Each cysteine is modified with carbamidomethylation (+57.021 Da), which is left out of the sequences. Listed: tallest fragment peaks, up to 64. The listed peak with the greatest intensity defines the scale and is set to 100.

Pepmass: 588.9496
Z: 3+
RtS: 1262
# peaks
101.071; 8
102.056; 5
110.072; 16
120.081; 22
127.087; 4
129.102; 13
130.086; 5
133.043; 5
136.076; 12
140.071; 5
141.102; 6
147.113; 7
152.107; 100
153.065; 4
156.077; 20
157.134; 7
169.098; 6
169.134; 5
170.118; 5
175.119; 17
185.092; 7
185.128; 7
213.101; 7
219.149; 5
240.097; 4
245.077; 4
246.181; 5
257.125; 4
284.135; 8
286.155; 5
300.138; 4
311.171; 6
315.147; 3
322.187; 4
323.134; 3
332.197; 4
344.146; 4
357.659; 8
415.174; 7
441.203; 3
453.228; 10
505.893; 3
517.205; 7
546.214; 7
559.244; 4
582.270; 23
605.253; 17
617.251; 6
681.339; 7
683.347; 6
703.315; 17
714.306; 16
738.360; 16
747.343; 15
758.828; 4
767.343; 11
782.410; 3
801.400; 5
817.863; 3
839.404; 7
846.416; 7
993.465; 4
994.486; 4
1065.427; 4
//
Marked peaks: {"y1": 156.077, "y2": 213.101, "y3": 284.135, "y4": 415.174, "y5": 546.214, "y6": 617.251, "y7": 714.306, "y7 2+": 357.659, "b2": 286.155, "b7-NH3": 767.343, "imm. Q": 101.071, "imm. H": 110.072}
First choice: VWQQQGGK(cr)APAMMAGH 0.90
Modifications: crotonylation on K8; Chemical formula: C77H117N23O21S2; Intensity explained: 20%; Bonds covered: 8 of 15; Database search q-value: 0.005; Organism: Escherichia coli; Order taken from the database: V1-W2, Q3-A9

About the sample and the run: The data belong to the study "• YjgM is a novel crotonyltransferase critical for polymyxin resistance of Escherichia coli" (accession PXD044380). Sample: Escherichia coli. Conditions of this sample: material: whole-cell protein; genotype: wild type; extract: crotonyl-lysine peptide enrichment. The digestion used trypsin. Acquired on Q Exactive with HCD.